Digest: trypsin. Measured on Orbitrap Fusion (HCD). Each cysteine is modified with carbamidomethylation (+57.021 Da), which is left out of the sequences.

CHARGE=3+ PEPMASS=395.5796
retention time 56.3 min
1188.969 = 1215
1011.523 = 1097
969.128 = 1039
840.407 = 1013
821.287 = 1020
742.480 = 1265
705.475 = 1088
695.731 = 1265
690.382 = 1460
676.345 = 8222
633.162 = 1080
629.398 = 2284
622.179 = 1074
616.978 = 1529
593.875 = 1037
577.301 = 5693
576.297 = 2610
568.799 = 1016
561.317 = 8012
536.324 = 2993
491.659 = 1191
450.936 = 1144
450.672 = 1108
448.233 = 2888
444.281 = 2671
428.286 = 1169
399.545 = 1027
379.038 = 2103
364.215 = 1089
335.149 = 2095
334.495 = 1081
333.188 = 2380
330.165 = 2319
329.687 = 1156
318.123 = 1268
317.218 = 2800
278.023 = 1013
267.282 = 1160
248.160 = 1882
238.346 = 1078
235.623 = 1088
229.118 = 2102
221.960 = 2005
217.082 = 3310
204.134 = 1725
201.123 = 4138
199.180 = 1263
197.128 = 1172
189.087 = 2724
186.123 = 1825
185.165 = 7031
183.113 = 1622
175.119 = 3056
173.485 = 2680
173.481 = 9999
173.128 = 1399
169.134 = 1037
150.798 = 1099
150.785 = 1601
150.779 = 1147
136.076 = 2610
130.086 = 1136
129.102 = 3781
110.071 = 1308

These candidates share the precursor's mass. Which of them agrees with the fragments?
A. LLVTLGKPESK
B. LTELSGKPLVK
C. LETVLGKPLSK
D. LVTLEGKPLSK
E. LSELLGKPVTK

It is E, LSELLGKPVTK. Match counts for b and y ions: 1 for A, 1 for B, 4 for C, 3 for D and 8 for E.

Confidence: firm
Labelled peaks: y1-H2O 129.102, y1-NH3 130.086, a2 173.128, b2-H2O 183.113, b2 201.123, y2 248.160, b3 330.165, y8 2+ 428.286, y4 444.281, y10 2+ 536.324, y6 629.398, y7 742.480